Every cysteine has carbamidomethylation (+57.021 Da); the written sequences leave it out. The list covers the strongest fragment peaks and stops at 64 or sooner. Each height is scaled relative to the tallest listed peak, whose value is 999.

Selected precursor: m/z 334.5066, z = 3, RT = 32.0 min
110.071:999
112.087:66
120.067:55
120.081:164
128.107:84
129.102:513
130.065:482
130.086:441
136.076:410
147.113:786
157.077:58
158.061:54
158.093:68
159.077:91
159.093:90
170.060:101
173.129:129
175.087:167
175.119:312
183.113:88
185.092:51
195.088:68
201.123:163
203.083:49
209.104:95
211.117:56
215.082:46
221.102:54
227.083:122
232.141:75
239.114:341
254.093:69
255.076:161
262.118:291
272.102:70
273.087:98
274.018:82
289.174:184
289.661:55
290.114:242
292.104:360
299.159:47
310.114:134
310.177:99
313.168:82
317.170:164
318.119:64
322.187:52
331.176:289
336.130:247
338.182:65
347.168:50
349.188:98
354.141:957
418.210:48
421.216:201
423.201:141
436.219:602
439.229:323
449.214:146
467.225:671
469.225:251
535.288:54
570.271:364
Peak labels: y1 147.113, y2 349.188, y3 436.219, y4 535.288, b2 239.114, b3 354.141, b4 467.225, y1-H2O 129.102, y1-NH3 130.086, y2-H2O 331.176, y3-H2O 418.210, b2-H2O 221.102, b3-H2O 336.130, b4-H2O 449.214, a2 211.117, a4 439.229, internal-SW(ox)-CO 262.118, internal-SW(ox)-H2O 272.102, internal-SW(ox) 290.114, imm(H) 110.071, imm(W) 159.093
What it could be:
* HTDLVSW(ox)K 90%
PTMs: oxidation on W7; Share of listed intensity explained: 56%; Bond coverage: 6 of 7; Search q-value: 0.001; Source protein: Low molecular mass lipoprotein PBMHP-12 (P09335); Residues: 146-153

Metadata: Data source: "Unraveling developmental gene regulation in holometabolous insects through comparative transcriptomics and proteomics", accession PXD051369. In terms of species, the sample is from Bombyx mori. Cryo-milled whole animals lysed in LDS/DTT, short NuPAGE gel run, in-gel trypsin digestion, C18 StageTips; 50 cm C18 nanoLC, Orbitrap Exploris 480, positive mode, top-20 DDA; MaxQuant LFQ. Sample details: material: whole animal; time: egg, freshly laid (white); stage: egg. enzyme=trypsin. How were the spectra acquired? On Orbitrap Exploris 480, using HCD.